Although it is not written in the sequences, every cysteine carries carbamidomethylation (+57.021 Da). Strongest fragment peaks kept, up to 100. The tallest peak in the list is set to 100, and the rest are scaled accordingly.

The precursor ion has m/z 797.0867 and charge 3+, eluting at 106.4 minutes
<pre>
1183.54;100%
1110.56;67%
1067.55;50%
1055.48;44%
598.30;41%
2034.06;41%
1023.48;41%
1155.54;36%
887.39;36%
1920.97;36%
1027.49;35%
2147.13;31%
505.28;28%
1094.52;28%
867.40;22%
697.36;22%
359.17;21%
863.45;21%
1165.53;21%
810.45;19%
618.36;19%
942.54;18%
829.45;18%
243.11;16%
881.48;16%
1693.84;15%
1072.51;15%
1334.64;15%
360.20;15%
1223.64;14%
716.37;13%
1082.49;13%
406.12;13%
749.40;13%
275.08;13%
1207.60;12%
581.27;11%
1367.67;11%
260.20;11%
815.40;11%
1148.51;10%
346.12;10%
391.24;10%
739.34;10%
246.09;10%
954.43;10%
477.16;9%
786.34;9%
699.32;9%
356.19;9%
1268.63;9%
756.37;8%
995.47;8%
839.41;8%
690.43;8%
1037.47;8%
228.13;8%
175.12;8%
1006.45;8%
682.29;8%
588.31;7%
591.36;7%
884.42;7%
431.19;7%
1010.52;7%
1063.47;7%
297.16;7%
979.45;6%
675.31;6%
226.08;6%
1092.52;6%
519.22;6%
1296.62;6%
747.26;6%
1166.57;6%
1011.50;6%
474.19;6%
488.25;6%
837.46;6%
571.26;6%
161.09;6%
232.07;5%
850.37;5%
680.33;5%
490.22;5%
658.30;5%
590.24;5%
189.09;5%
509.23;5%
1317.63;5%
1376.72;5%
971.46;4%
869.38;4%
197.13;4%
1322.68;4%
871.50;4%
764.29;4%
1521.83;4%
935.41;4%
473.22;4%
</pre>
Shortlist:
1. NQILNLTTDNANILLQIDNAR + a sodium ion in place of a proton (+21.982 Da) (site open) (prob. 0.90)
From protein: Keratin, type I cytoskeletal 10 (KRT10, P13645); Position in protein: 208-228; Neutral mass: 2388.238 Da
Explained peaks: 175.12: y1, 360.20: y3, 588.31: y5, 716.37: y6, 829.45: y7, 942.54: y8, 1693.84: y15, 1920.97: y17, 2034.06: y18, 2147.13: y19, 243.11: b2, 356.19: b3, 226.08: b2-NH3
Looks chimeric with: VLQHLVM(ox)SADLVGEALVPYYR, 3+, precursor 797.09. Ions: 591.36: b5, 598.30: y4, 690.43: b6, 697.36: y5, 810.45: y6, 837.46: b7, 881.48: y7, 1067.55: y9, 1110.56: b10, 1223.64: b11

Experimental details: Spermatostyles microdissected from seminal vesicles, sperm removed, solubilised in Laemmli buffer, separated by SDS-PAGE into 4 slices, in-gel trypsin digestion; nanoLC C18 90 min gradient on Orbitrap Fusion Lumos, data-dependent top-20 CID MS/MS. Sample details: organism: Cuerna striata; material: spermatostyles (pooled from several males); extract: SDS-PAGE gel slice, in-gel tryptic digest; fraction: gel slice 4. enzyme=trypsin. Measured on Orbitrap Fusion Lumos.